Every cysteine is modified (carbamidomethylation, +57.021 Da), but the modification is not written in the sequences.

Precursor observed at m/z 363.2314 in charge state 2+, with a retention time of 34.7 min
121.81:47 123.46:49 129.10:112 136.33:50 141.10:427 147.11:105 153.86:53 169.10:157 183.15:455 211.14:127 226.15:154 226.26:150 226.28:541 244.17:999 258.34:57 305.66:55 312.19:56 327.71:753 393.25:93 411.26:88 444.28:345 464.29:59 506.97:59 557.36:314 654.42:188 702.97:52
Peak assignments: y_1 (147.11); y_2 (244.17); y_4 (444.28); y_5 (557.36); y_6 (654.42); y_6(2+) (327.71); b_2 (169.10); y_1-18 (129.10); y_2-18 (226.15); b_5-18 (464.29); a_2 (141.10); PI-28 internal (183.15); PI internal (211.14); PIT internal (312.19); PITV internal (411.26)
Top candidate: APITVPK 98%
Chemical formula: C34H60N8O9
Explained intensity: 78%
Protein: Large ribosomal subunit protein uL6 alpha-beta domain-containing protein (CHLRE_09g415950v5, A8J503)
Location: 32-38
Protein's organism: Chlamydomonas reinhardtii

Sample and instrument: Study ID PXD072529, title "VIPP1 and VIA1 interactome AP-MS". Species listed for the study: Synechocystis sp. PCC 6803 and Chlamydomonas reinhardtii. The study identifies interaction partners of the chloroplast protein VIA1 and the thylakoid remodelling factor VIPP1, using FLAG and anti-VIPP1 co-immunoprecipitation with mass spectrometry in Chlamydomonas reinhardtii under standard and high light, in wild type and via1 backgrounds, with bead-only or untagged controls. A FLAG IP of a tagged VIA1 ortholog in Synechocystis sp. PCC 6803 tests conservation. The sample: extract: co-immunoprecipitation eluate, in-gel trypsin digest. Peptides were generated by digestion with trypsin. Fragmentation type: HCD.